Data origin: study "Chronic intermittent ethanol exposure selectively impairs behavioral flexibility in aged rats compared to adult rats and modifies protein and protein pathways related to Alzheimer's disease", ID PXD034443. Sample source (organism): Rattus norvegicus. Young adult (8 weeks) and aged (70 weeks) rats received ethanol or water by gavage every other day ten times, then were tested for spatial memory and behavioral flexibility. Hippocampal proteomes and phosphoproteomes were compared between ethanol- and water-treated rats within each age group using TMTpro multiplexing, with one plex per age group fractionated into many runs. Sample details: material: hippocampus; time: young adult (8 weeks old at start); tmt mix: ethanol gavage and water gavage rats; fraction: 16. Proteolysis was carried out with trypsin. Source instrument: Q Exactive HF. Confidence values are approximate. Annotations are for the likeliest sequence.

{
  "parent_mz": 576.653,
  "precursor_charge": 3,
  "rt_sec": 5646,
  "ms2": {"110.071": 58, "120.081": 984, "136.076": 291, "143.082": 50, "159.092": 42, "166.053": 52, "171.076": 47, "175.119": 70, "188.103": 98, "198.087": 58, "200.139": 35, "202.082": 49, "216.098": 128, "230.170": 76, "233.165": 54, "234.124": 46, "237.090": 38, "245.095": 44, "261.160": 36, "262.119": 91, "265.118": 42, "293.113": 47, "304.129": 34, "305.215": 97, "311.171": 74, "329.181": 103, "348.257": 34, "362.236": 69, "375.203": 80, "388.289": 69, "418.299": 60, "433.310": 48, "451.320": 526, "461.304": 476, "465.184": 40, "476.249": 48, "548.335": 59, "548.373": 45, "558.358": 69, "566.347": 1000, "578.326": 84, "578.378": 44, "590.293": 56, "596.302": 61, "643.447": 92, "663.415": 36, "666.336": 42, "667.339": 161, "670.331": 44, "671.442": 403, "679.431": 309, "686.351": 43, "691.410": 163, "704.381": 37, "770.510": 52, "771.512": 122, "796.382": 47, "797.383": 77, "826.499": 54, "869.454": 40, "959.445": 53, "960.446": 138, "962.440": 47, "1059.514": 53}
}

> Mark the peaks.
imm F 120.08
imm Y 136.08
imm W 159.09
y1 175.12
whole tag 305.22
b1 362.24
a2 433.31
b2 461.30
b3 558.36
a4 643.45
y5 666.34
b4 671.44
b5 770.51

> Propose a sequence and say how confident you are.
1. (+304.21)-GVPLVYEAFSWR	0.99

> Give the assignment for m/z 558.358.
m/z 558.358 is identified as b3, representing the first 3 residues (GVP), charge 1+.

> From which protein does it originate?
Phosphoenolpyruvate carboxykinase [GTP], mitochondrial (Pck2, F1LQJ7), residues 485 to 496; number of other genes with the same peptide: 1.

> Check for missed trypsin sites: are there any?
Count: 0.